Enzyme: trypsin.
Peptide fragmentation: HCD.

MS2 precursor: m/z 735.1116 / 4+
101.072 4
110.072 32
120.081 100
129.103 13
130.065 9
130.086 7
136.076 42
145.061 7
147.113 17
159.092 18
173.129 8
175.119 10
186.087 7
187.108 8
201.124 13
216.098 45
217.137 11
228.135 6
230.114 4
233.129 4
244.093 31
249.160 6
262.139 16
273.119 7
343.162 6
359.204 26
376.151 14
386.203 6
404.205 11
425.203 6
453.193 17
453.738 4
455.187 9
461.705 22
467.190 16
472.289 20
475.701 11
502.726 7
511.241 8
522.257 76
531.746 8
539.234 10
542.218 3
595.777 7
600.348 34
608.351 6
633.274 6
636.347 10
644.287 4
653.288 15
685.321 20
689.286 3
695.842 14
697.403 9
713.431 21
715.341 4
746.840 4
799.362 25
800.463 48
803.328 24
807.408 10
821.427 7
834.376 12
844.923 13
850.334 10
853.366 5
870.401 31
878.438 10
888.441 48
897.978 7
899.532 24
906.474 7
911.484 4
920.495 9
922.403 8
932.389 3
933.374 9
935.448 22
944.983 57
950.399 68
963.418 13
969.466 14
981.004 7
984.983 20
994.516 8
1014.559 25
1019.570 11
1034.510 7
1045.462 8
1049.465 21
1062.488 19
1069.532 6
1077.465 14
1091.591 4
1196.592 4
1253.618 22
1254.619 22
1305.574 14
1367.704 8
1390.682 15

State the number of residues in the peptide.
The peptide is 26 residues long.

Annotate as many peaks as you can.
147.113 -> y1 | 262.139 -> y2 | 425.203 -> y3 | 522.257 -> y4 | 685.321 -> y5 | 343.162 -> y5^2 | 799.362 -> y6 | 870.401 -> y7 | 969.466 -> y8 | 1196.592 -> y11 | 1253.618 -> y12 | 1390.682 -> y13 | 695.842 -> y13^2 | 844.923 -> y16^2 | 888.441 -> y17^2 | 944.983 -> y18^2 | 994.516 -> y19^2 | 455.187 -> b3 | 542.218 -> b4 | 689.286 -> b5 | 803.328 -> b6 | 950.399 -> b7 | 475.701 -> b7^2 | 1049.465 -> b8 | 935.448 -> b17^2 | 984.983 -> b18^2 | 1034.510 -> b19^2 | 129.103 -> y1-H2O | 130.086 -> y1-NH3 | 853.366 -> y7-NH3 | 932.389 -> b7-H2O | 933.374 -> b7-NH3 | 467.190 -> b7-NH3^2 | 922.403 -> a7 | 173.129 -> LS-CO internal | 186.087 -> AN internal | 201.124 -> LS internal | 228.135 -> NL internal | 273.119 -> SAN internal | 376.151 -> PYD internal | 386.203 -> LSAN internal | 110.072 -> imm H | 120.081 -> imm F | 136.076 -> imm Y | 159.092 -> imm W | 1254.619 -> y12 13C

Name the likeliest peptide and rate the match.
#1 WMHSFNFVLSANLHGGAVVANYPYDK: 99%

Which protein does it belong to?
Carboxypeptidase N catalytic chain (CPN1, P15169), residues 203 to 228.

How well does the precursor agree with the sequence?
The calculated m/z is 735.1090, so the error is +3.6 ppm.

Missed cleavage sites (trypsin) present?
No missed sites.

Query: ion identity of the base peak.
Assignment for m/z 120.081: imm F, i.e. the immonium ion of phenylalanine.